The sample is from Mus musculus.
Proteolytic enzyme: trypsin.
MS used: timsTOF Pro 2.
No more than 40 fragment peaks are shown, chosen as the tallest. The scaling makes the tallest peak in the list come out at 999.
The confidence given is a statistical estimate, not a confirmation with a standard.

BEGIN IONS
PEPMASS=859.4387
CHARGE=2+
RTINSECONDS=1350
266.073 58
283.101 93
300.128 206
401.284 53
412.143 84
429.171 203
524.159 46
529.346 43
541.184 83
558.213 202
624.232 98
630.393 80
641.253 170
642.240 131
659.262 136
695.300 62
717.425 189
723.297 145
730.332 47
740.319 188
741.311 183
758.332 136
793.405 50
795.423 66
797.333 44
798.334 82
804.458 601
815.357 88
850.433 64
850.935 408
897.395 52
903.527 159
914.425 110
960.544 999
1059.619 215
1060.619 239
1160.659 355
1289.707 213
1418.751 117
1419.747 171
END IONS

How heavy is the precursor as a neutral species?
Taking the proton mass 1.00728 off the m/z and then multiplying by 2 gives 1716.863 Da.

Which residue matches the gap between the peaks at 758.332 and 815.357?
Difference 57.025, in line with glycine (G) (residue mass 57.021).

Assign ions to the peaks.
y(3) = 401.284, y(4) = 529.346, y(5) = 630.393, y(6) = 717.425, y(7) = 804.458, y(8) = 903.527, y(9) = 960.544, y(10) = 1059.619, y(11) = 1160.659, y(12) = 1289.707, y(13) = 1418.751, b(3) = 300.128, b(4) = 429.171, b(5) = 558.213, b(6) = 659.262, b(7) = 758.332, b(8) = 815.357, b(9) = 914.425, y(15)-H2O++ = 793.405, b(3)-NH3 = 283.101, b(4)-NH3 = 412.143, b(5)-NH3 = 541.184, b(6)-H2O = 641.253, b(6)-NH3 = 642.240, b(7)-H2O = 740.319, b(7)-NH3 = 741.311, b(8)-H2O = 797.333, b(8)-NH3 = 798.334, b(9)-NH3 = 897.395, a(7) = 730.332, p-H2O++ = 850.433, p-NH3++ = 850.935, y(10) 13C = 1060.619, y(13) 13C = 1419.747

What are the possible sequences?
- NGQEETVGVSSTQLIR, confident